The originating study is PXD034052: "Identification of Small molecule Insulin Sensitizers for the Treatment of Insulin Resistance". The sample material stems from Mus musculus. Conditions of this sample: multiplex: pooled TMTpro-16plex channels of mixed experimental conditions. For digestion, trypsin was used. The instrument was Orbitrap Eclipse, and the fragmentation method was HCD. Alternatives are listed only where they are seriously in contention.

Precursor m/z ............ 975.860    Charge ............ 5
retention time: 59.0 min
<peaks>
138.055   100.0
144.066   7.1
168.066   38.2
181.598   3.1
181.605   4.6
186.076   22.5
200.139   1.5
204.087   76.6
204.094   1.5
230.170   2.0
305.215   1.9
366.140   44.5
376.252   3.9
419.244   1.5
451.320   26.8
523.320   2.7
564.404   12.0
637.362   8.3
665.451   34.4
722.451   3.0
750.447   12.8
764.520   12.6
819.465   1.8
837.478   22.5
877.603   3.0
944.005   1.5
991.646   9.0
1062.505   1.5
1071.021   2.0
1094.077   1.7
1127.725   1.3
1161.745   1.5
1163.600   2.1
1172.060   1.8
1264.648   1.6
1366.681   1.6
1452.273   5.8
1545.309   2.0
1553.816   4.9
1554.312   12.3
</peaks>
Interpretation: [TMTpro]-AFNISPNDTSSGSC[Carbamidomethyl]GINLVTLK[TMTpro] carrying about 1972 Da of N-glycan of unsettled composition (fairly high)
Fragment ions:
451.320  y1
564.404  y2
665.451  y3
764.520  y4
877.603  y5
991.646  y6
1161.745  y8
376.252  b1
523.320  b2
637.362  b3
750.447  b4
837.478  b5
1163.600  b8
1264.648  b9
819.465  b5-H2O
722.451  a4
138.055  oxonium HexNAc fragment
144.066  oxonium HexNAc fragment
168.066  oxonium HexNAc-2H2O
186.076  oxonium HexNAc-H2O
204.087  oxonium HexNAc
366.140  oxonium HexHexNAc
1452.273  Y0 2+
1553.816  Y1 2+
305.215  cleaved tag
1554.312  Y1 2+ iso1